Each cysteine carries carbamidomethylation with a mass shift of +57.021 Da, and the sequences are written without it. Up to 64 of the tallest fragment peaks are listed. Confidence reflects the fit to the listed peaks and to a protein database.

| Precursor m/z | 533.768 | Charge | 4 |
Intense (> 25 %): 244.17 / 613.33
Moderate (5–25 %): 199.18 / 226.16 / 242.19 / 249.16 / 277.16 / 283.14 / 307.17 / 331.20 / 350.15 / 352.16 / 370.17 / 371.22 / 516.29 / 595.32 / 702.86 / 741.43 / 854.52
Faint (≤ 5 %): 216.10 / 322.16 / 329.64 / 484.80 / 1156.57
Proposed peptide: unknown
Observed mass: 2131.043 Da

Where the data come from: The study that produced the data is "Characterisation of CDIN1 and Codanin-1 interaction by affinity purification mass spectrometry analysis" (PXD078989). Sample: Homo sapiens. Conditions of this sample: strain: HUDEP-2. The proteins were cleaved with trypsin. Instrument: Q Exactive (fragmentation by HCD).